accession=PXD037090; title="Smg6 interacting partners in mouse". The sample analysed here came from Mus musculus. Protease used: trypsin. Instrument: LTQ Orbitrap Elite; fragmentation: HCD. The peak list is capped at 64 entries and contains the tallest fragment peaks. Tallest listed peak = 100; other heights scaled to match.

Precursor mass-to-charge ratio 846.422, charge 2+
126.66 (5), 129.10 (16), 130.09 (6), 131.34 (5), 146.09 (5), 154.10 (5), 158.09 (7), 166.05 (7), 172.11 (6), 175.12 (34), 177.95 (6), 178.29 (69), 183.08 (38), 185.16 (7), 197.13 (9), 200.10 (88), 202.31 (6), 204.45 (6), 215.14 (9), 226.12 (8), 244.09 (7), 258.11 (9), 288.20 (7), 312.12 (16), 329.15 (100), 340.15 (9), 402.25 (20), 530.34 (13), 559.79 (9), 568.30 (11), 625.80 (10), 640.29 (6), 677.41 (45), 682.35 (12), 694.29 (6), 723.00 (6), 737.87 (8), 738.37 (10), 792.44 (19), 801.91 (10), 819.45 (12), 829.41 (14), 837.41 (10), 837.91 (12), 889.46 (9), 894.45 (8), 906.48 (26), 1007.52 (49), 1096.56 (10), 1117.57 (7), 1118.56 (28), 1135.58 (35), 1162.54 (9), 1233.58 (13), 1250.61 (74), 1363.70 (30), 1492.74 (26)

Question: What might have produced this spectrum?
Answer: AQEIDQTNDFKNLR
Chance of being right: 0.99

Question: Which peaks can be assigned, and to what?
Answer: 329.15 -> b3, 200.10 -> b2, 1250.61 -> y10, 1007.52 -> y8, 677.41 -> y5, 183.08 -> b2-NH3, 1135.58 -> y9, 175.12 -> y1, 1363.70 -> y11, 1118.56 -> y9-NH3, 1492.74 -> y12, 906.48 -> y7, 402.25 -> y3, 792.44 -> y6, 312.12 -> b3-NH3, 530.34 -> y4, 1233.58 -> y10-NH3, 682.35 -> y11++, 837.91 -> precursor-NH3++, 568.30 -> y9++, 738.37 -> y12-H2O++ 13C, 837.41 -> precursor-H2O++, 258.11 -> int. QE, 737.87 -> y12-H2O++, 244.09 -> int. DQ, 288.20 -> y2, 1117.57 -> y9-H2O, 158.09 -> y1-NH3, 172.11 -> a2